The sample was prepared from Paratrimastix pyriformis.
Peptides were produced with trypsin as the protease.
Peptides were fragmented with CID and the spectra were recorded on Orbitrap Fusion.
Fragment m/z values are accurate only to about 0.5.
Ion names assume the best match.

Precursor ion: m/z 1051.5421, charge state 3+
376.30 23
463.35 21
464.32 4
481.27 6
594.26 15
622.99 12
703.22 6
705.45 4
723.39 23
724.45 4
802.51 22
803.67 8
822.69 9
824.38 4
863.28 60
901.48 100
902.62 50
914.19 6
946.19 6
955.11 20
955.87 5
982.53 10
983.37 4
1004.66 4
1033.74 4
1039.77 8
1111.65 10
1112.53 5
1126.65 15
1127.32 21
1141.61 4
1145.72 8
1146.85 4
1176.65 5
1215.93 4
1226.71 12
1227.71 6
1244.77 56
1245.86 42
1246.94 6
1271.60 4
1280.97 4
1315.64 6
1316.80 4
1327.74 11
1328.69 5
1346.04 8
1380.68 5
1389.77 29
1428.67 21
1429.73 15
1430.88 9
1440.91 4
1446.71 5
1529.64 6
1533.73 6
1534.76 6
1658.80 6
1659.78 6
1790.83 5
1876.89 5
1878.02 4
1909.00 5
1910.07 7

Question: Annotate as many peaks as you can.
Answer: 376.30 y1, 463.35 y2, 594.26 y3, 723.39 y4, 822.69 y5, 982.53 y6, 1111.65 y7, 1327.74 y9, 1428.67 y10, 1909.00 y15, 1004.66 y16++, 1126.65 y18++, 802.51 b6, 901.48 b7, 1145.72 b9, 1244.77 b10, 622.99 b10++, 1440.91 b12, 863.28 b15++, 705.45 y4-H2O, 946.19 y15-H2O++, 1910.07 b17-NH3, 955.11 y15++ or b17-H2O++, 1226.71 b10-H2O or y8, 464.32 y2 isotope, 724.45 y4 isotope, 803.67 b6 isotope, 902.62 b7 isotope, 983.37 y6 isotope, 1112.53 y7 isotope, 1146.85 b9 isotope, 1245.86 b10 isotope, 1328.69 y9 isotope, 1429.73 y10 isotope

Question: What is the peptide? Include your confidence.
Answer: {"[TMT6plex]-MGAVDVVPFVPVANVTTDEC[Carbamidomethyl]VEMSK[TMT6plex]": "99%"}